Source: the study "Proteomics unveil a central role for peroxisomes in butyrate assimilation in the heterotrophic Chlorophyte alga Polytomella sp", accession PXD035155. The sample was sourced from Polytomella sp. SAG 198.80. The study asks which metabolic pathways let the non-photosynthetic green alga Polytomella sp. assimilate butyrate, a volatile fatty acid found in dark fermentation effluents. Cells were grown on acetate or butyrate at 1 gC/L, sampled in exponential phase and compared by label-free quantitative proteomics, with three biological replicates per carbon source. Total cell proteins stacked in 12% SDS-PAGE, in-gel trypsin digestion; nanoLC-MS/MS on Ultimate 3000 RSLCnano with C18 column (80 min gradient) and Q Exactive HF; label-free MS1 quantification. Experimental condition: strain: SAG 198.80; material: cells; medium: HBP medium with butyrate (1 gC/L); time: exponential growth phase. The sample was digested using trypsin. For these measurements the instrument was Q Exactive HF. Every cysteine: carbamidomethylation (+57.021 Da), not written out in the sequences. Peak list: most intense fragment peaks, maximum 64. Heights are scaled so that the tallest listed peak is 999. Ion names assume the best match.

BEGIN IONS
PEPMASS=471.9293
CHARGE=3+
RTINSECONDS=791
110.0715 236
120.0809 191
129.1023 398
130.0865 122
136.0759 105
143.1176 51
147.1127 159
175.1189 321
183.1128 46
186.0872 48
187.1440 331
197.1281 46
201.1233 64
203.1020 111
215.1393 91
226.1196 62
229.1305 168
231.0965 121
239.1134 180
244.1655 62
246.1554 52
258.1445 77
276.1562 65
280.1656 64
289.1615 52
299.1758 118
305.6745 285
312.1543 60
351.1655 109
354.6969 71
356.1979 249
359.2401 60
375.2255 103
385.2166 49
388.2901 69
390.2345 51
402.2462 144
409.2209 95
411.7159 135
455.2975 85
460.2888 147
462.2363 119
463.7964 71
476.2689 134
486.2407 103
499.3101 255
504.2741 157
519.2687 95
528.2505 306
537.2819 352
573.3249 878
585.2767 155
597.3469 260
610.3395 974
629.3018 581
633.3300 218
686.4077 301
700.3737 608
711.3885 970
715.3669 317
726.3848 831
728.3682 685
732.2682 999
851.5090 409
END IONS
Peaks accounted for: 129.1023 (y(1)-H2O), 130.0865 (y(1)-NH3), 147.1127 (y(1)), 258.1445 (y(2)-H2O), 276.1562 (y(2)), 375.2255 (y(3)), 476.2689 (y(4)), 528.2505 (b(4)), 573.3249 (y(5)), 629.3018 (b(5)), 686.4077 (y(6)), 700.3737 (a(6)), 728.3682 (b(6))
Proposed peptide: QRNETVLPTVEK
P(correct): 0.99
Modified residues: none
Calculated mass: 1412.7623 Da
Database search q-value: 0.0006
Protein match: FAD-binding PCMH-type domain-containing protein (PPAR00522_LOCUS5115, A0A7S0UPY4)
Neutral mass: 1412.766 Da